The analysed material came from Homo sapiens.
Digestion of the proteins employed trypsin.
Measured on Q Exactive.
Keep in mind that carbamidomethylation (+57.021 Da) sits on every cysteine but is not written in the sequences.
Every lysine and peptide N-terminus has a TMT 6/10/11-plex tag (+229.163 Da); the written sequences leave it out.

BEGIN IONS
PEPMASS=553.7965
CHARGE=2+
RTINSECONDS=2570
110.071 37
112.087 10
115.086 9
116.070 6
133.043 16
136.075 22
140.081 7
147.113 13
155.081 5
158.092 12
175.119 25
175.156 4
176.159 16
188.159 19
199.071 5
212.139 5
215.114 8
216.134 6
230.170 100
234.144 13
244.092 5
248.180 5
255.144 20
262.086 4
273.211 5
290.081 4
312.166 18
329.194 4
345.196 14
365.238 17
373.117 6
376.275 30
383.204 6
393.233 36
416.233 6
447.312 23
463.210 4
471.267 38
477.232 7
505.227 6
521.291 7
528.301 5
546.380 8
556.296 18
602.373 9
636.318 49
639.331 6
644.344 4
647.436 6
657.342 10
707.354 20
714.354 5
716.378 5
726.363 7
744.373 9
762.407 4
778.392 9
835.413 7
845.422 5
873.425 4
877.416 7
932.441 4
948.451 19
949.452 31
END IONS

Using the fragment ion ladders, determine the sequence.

The neutral mass calculated from the precursor m/z 553.7965 and charge 2+ is 1105.578 Da.

y series, C-terminal residue first, counted from water plus a proton (19.018):
y1 175.119: +156.101 = R
y3 329.194: +154.075 = a gap, perhaps G + P
y5 471.267: +142.073 = tentatively A + A
y7 714.354: +243.087 = a gap, perhaps D + Q, or E + N, or G + W
Last y -> MH+ (whole peptide): 392.23 = Y with the terminal +229.16

Here is the b series, read from the N-terminus and starting from a proton (1.007):
b1 393.233: +392.226 = Y with the terminal +229.16
b2 521.291: +128.058 = Q
b3 636.318: +115.027 = D
b4 707.354: +71.036 = A
b5 778.392: +71.038 = A
b6 835.413: +57.021 = G
Beyond the last b ion, up to the whole peptide (MH+, less water): 253.16 = a gap, perhaps P + R

Between the cleavages of b 835.413 and y 175.119, by the precursor mass: 97.06 = P

Result: YQDAAGPR, 1105.572 Da (calculated).

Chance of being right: 90%
Fragment annotation: y1 (175.119) | y3 (329.194) | y5 (471.267) | y7 (714.354) | b1 (393.233) | b2 (521.291) | b3 (636.318) | b4 (707.354) | b5 (778.392) | b6 (835.413) | y1-NH3 (158.092) | y2-NH3 (255.144) | y3-NH3 (312.166) | y4-NH3 (383.204) | a1 (365.238) | imm. R-NH3 (112.087) | imm. Y (136.075) | tag ion (230.170)